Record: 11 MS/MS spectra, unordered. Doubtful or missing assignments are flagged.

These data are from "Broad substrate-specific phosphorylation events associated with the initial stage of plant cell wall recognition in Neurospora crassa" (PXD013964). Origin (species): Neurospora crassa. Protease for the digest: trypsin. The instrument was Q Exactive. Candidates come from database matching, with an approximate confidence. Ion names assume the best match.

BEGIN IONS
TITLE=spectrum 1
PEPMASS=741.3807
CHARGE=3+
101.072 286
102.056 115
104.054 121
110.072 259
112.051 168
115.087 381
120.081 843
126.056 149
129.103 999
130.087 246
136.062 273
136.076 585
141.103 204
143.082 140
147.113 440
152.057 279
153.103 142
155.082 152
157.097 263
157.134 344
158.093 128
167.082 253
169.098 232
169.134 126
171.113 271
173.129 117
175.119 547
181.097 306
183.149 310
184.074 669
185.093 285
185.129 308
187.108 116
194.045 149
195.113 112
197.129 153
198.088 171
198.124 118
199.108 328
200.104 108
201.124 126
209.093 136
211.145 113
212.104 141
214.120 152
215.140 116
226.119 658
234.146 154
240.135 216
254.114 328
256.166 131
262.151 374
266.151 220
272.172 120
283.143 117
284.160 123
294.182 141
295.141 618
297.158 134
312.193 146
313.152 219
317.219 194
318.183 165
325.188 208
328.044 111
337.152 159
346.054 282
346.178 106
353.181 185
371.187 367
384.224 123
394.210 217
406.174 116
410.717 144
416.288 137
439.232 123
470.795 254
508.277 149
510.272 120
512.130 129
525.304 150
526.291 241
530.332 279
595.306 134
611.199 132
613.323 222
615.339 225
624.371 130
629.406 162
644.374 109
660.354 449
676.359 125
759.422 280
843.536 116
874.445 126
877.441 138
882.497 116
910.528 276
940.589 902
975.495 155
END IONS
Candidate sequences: unknown
Measured neutral mass: 2221.120 Da

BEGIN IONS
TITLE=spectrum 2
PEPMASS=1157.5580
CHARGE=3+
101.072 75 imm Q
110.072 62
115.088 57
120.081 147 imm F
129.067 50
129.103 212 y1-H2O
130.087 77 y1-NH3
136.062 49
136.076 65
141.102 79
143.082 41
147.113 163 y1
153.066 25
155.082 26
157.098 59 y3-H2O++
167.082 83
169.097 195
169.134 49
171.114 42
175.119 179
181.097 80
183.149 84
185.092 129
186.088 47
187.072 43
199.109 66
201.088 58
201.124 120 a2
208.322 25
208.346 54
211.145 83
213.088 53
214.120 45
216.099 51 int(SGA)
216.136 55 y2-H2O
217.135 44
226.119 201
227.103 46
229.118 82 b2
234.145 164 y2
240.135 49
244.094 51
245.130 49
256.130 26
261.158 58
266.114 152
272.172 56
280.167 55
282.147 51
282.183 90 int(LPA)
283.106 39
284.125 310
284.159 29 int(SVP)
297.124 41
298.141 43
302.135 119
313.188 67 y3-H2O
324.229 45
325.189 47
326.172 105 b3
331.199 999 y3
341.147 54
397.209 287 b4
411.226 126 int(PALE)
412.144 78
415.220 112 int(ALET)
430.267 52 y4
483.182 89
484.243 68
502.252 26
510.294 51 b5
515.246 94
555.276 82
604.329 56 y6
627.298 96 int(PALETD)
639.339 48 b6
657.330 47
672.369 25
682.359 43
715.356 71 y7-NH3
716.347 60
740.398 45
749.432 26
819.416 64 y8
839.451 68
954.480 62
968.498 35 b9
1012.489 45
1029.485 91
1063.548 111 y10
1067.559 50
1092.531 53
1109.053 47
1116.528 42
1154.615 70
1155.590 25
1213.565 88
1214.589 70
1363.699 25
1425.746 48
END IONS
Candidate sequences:
1. DLPALETDLGSGAIDSSALIS[+79.9663]PTTPFSQSSVPSK as its M+2 isotope - 0.50
2. DLPALETDLGSGAIDSSALISPTT[+79.9663]PFSQSSVPSK as its M+2 isotope - 0.20
3. DLPALETDLGSGAIDSSALISPT[+79.9663]TPFSQSSVPSK as its M+2 isotope - 0.05
4. DLPALETDLGS[+79.9663]GAIDSSALISPTTPFSQSSVPSK as its M+2 isotope - 0.05
Measured neutral mass: 3469.652 Da (M+2 peak)

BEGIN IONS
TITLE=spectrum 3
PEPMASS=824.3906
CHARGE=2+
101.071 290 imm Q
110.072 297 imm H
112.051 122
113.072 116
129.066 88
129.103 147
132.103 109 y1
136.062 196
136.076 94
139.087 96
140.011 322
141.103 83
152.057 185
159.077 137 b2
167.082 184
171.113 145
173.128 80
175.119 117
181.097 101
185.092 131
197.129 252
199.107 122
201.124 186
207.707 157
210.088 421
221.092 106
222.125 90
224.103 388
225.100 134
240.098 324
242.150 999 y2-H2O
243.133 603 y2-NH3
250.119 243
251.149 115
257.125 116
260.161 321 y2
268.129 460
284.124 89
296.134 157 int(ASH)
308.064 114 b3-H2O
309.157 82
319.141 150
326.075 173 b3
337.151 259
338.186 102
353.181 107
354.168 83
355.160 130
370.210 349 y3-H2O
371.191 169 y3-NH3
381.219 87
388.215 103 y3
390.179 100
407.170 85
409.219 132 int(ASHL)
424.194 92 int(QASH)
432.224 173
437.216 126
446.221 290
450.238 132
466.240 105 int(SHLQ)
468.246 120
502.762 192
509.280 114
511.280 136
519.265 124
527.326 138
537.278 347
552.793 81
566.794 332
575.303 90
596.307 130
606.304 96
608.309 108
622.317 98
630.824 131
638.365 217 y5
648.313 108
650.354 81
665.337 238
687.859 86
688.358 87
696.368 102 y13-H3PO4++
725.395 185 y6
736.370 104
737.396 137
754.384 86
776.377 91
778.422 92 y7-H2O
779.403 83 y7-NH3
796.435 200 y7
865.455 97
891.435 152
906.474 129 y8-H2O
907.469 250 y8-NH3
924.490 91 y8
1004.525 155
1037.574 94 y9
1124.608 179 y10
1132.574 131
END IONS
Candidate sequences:
1. ASS[+79.9663]PTSLQASHLQQL - 0.98
Modifications: phosphorylation on S3
Chemical formula: C66H111N20O27P
Measured neutral mass: 1646.767 Da
Residues whose order the peaks leave open: A1-S2, P4-T5, H11-L12

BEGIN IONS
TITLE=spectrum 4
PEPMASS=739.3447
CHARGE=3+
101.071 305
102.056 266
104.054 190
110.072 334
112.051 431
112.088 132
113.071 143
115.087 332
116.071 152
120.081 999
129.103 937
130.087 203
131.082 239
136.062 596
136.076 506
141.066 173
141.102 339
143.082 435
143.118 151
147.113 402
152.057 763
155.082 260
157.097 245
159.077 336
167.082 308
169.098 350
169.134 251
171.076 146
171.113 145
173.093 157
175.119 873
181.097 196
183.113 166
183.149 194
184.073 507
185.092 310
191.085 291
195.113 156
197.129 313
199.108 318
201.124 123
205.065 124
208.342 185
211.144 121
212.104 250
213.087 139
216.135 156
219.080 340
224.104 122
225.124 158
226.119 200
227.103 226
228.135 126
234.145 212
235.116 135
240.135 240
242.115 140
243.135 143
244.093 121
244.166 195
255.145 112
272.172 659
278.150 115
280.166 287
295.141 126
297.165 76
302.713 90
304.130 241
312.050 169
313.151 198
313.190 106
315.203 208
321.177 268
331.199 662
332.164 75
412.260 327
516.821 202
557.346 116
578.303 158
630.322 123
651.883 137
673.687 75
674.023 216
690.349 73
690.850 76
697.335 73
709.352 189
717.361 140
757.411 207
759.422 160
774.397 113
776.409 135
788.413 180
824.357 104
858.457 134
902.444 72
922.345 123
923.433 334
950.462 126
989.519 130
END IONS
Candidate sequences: no reliable match
Measured neutral mass: 2215.012 Da

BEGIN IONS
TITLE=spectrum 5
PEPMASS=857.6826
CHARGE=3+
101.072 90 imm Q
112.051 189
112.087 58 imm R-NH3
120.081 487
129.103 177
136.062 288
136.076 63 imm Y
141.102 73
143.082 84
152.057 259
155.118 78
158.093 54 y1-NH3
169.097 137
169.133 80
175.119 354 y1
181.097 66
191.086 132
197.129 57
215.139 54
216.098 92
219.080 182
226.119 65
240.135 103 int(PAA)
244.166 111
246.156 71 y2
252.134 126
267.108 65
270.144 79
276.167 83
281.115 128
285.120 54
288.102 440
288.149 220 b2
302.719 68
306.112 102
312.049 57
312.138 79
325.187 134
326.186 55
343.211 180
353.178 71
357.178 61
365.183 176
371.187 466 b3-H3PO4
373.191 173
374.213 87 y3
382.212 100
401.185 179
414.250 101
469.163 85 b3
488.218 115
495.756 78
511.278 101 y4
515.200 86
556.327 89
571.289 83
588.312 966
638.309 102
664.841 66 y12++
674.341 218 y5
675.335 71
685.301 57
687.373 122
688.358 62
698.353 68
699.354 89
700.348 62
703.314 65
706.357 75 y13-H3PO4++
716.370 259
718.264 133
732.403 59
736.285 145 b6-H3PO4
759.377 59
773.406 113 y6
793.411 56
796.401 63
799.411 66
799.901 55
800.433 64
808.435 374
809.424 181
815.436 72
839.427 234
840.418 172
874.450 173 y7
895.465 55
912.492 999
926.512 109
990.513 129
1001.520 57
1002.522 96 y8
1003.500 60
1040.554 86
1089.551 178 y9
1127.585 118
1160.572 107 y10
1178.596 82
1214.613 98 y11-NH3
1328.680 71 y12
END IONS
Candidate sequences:
1. RMT[+79.9663]PST[+79.9663]PMT[+79.9663]PAASQTVYHQAR - 0.75
2. RMT[+79.9663]PS[+79.9663]TPMT[+79.9663]PAASQTVYHQAR - 0.25
Measured neutral mass: 2570.026 Da

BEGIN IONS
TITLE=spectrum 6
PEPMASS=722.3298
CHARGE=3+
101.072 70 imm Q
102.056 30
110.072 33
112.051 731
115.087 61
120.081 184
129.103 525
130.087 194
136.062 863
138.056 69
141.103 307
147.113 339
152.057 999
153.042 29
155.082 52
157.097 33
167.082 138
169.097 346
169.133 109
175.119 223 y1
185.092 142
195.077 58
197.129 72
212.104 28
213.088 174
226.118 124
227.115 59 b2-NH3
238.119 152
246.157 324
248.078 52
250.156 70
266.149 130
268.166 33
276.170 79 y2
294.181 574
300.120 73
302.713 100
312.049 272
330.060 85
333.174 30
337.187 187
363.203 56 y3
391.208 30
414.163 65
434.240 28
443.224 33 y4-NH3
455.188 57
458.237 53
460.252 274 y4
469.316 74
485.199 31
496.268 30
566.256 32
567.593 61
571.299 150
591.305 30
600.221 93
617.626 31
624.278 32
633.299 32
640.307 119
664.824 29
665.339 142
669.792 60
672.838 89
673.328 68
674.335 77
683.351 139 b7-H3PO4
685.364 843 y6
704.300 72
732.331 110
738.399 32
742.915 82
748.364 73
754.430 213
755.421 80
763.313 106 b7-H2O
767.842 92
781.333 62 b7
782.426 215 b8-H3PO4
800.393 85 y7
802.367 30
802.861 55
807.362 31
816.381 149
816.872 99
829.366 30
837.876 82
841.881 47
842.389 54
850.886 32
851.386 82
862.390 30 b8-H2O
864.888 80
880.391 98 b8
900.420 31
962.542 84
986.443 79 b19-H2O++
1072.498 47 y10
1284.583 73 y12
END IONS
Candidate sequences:
1. SRPS[+79.9663]TATVPDSNADPQPSTR as its M+1 isotope - 0.45
2. SRPST[+79.9663]ATVPDSNADPQPSTR as its M+1 isotope - 0.30
3. S[+79.9663]RPSTATVPDSNADPQPSTR as its M+1 isotope - 0.10
Measured neutral mass: 2163.968 Da (M+1 peak)

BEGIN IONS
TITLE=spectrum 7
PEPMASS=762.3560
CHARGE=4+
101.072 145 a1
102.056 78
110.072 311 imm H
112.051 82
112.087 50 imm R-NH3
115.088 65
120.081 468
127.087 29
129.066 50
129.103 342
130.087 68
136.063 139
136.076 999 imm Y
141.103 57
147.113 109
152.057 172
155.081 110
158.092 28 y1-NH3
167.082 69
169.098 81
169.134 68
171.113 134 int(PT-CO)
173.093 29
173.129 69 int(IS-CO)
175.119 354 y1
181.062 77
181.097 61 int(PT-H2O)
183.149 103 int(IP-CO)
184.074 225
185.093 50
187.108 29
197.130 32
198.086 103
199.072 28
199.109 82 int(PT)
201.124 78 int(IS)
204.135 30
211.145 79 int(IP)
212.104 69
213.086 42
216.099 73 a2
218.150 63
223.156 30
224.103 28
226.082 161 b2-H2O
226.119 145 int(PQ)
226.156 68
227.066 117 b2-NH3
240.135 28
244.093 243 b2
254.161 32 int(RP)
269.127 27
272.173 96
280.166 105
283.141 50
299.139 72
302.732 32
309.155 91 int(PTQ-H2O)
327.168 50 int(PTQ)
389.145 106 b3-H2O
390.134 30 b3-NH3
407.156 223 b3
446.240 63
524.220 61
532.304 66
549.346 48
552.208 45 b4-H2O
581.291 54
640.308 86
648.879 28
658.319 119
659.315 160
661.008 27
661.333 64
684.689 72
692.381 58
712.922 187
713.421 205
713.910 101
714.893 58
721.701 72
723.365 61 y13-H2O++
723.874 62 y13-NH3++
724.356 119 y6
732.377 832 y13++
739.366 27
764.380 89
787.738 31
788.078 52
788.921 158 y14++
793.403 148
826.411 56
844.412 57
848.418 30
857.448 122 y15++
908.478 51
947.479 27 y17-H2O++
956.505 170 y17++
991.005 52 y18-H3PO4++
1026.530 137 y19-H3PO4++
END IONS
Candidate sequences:
1. QDYYPTQAS[+79.9663]PTHIPQSAISRPMYSAR as its M+1 isotope - 0.90
Modifications: phosphorylation on S9
Chemical formula: C130H198N37O44PS
Measured neutral mass: 3045.395 Da (M+1 peak)
Residues whose order the peaks leave open: Q1-D2, Y4-S9, P10-T11, P14-R20, P21-A25

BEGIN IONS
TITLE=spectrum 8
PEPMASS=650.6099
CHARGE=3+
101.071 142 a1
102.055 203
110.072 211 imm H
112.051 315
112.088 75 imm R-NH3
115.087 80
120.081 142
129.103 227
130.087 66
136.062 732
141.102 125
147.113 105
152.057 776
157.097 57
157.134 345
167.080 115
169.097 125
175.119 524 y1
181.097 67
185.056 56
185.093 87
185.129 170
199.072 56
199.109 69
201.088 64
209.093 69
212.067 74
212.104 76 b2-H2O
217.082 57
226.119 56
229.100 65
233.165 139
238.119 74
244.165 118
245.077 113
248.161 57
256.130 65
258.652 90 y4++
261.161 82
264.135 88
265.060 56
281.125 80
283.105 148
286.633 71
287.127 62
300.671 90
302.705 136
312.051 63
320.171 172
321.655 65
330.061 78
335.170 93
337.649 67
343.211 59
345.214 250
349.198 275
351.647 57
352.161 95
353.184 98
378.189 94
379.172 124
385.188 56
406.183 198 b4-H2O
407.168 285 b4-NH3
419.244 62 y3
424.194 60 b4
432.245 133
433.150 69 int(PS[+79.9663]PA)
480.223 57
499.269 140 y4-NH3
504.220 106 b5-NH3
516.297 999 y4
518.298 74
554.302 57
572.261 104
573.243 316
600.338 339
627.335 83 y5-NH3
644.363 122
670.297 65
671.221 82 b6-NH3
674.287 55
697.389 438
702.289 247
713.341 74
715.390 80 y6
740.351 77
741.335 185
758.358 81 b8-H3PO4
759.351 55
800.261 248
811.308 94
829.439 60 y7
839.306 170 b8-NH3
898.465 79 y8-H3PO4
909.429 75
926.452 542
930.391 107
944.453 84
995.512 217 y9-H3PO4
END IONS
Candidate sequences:
1. QTGHPS[+79.9663]PAPS[+79.9663]NAQPMIR as its M+1 isotope - 0.99
Modifications: phosphorylation on S6 and phosphorylation on S10
Chemical formula: C75H123N25O30P2S
Measured neutral mass: 1948.808 Da (M+1 peak)
Residues whose order the peaks leave open: Q1-H4, P5-S10, A12-Q13, M15-I16

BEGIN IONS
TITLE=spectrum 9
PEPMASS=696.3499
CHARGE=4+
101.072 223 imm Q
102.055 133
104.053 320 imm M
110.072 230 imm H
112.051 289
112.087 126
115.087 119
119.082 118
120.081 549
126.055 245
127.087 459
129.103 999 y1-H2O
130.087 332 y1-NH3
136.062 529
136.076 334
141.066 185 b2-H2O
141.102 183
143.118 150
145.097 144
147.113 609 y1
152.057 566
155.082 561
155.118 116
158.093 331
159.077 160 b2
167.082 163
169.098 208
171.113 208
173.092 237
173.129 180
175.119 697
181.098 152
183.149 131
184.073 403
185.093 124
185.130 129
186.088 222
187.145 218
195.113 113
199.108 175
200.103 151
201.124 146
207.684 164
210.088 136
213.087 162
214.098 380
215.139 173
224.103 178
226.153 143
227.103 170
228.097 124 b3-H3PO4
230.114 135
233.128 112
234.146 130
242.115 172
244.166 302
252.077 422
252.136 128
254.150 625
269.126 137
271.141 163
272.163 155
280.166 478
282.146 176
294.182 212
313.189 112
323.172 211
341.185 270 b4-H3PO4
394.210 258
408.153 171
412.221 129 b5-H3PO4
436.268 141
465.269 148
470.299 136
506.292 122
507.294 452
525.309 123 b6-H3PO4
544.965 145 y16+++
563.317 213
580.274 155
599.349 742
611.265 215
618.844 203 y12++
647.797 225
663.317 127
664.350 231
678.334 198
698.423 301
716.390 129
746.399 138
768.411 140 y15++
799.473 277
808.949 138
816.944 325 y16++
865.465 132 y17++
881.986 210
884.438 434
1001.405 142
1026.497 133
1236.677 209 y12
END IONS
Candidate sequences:
1. ASS[+79.9663]IALPGSMGPPPTTPAAGSQHNLTIK as its M+1 isotope - 0.65
2. AS[+79.9663]SIALPGSMGPPPTTPAAGSQHNLTIK as its M+1 isotope - 0.15
3. ASSIALPGS[+79.9663]MGPPPTTPAAGSQHNLTIK as its M+1 isotope - 0.10
Measured neutral mass: 2781.370 Da (M+1 peak)

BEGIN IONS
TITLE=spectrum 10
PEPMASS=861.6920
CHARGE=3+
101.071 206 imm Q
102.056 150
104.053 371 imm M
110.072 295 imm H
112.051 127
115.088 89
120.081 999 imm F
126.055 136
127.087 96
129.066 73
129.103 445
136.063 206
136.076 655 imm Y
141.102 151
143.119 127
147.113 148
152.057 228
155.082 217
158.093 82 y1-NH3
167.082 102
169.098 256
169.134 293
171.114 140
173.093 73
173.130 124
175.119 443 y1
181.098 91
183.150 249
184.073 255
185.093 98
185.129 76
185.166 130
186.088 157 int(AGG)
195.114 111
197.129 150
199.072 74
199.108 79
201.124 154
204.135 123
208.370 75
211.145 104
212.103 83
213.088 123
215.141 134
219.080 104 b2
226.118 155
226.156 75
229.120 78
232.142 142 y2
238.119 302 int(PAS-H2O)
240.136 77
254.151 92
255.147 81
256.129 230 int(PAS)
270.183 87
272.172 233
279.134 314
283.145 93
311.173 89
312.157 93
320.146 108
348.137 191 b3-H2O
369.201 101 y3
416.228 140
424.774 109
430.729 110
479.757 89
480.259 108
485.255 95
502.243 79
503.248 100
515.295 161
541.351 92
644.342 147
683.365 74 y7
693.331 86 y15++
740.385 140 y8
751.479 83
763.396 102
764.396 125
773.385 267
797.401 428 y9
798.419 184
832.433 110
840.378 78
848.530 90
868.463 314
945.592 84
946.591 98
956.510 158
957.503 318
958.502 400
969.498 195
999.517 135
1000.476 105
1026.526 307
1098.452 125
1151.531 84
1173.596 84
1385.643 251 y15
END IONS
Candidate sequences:
1. MSFY[+79.9663]GDGQMVPASMMAGGGGTVHGR as its M+2 isotope - 0.55
2. MS[+79.9663]FYGDGQMVPASMMAGGGGTVHGR as its M+2 isotope - 0.30
Measured neutral mass: 2582.054 Da (M+2 peak)

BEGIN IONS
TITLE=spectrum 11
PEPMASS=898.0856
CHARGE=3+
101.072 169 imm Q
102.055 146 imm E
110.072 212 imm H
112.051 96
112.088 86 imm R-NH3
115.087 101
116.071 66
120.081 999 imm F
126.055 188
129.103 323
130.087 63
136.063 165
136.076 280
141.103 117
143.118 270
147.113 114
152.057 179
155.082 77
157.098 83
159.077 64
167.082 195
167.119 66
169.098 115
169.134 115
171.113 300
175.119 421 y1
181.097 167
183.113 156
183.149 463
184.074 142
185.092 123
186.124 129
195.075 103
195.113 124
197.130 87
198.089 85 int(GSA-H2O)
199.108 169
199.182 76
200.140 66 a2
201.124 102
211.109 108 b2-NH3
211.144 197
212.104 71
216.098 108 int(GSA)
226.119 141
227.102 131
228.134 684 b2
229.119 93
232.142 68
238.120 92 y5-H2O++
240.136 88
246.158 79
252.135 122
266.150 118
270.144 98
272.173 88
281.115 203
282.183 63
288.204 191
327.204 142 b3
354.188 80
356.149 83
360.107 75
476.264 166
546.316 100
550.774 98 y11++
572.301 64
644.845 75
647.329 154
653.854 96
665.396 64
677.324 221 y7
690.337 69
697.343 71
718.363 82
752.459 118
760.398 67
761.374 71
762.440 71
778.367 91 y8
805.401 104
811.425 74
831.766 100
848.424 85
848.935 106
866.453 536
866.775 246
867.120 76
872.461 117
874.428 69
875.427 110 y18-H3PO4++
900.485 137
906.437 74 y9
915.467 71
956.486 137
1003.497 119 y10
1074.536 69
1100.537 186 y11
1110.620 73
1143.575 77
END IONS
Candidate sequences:
1. INVEGAFIVEHGSAS[+79.9663]PPQTPSGSSSR as its M+1 isotope - 0.75
2. INVEGAFIVEHGS[+79.9663]ASPPQTPSGSSSR as its M+1 isotope - 0.15
Measured neutral mass: 2691.235 Da (M+1 peak)